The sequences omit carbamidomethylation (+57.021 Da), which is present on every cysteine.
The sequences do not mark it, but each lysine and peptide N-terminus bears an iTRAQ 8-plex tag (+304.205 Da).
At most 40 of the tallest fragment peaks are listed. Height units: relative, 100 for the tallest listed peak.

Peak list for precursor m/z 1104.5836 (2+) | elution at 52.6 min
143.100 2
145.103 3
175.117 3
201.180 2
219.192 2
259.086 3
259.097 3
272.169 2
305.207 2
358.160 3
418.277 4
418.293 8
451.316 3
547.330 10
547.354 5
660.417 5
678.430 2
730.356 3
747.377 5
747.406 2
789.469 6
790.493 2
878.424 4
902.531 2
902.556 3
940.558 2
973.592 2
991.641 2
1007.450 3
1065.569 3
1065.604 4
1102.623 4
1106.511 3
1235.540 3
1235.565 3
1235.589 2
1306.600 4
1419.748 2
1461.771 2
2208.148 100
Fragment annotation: y1+ (175.117); internal EVE (358.160); b1+ (418.293); b2+ (547.330); b3+ (660.417); y7-NH3+ (730.356); y7+ (747.377); b4+ (789.469); y8+ (878.424); b5+ (902.556); b6+ (973.592); y9+ (1007.450); b7+ (1102.623); y10+ (1106.511); y11+ (1235.565); y12+ (1306.600); b10+ (1461.771); prec+ (2208.148)
Match: LEIELAEVEMPGLMSSR (confidence 0.99)
Theoretical neutral mass: 2207.1484 Da
Intensity explained: 75%
Cleavages seen: 11 of 16
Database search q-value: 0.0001
Measured neutral mass: 2207.153 Da

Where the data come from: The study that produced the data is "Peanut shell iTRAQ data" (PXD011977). The sample is from Arachis hypogaea. Sample conditions: run type: fraction series; material: shell; extract: high-pH reversed-phase peptide fraction; itraq channels: mixed treatment conditions. Digestion protease: trypsin. Source instrument: TripleTOF 5600.